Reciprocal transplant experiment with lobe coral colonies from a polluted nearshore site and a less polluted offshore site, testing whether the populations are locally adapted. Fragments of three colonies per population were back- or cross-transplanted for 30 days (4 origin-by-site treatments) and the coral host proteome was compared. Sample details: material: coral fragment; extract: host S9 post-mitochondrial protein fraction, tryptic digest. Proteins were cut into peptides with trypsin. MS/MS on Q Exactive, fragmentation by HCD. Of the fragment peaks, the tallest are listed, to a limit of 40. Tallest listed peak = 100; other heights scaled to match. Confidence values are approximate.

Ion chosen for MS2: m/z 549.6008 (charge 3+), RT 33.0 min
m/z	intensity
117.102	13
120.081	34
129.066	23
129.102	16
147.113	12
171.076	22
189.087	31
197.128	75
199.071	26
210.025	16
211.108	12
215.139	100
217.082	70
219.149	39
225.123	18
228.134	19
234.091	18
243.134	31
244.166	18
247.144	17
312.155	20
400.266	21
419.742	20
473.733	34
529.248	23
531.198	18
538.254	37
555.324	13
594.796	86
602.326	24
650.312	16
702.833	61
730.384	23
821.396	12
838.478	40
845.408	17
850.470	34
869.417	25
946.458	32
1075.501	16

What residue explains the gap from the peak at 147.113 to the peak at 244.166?
The gap equals 97.053 and corresponds to proline (P), which has a residue mass of 97.053.

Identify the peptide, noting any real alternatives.
#1 EISELETDQSDRPK: 99%

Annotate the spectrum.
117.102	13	unknown
120.081	34	unknown
129.066	23	unknown
129.102	16	y1-H2O
147.113	12	y1
171.076	22	unknown
189.087	31	SE-CO internal
197.128	75	unknown
199.071	26	SE-H2O internal
210.025	16	unknown
211.108	12	unknown
215.139	100	a2
217.082	70	SE internal
219.149	39	unknown
225.123	18	b2-H2O
228.134	19	unknown
234.091	18	unknown
243.134	31	b2
244.166	18	y2
247.144	17	unknown
312.155	20	b3-H2O
400.266	21	y3
419.742	20	unknown
473.733	34	y8^2
529.248	23	y9-H2O^2
531.198	18	unknown
538.254	37	y9^2
555.324	13	unknown
594.796	86	y10^2
602.326	24	y5
650.312	16	y11-H2O^2
702.833	61	y12^2
730.384	23	y6
821.396	12	unknown
838.478	40	unknown
845.408	17	y7
850.470	34	unknown
869.417	25	unknown
946.458	32	y8
1075.501	16	y9

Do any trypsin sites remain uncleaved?
The peptide contains none.

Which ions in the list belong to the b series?
b2.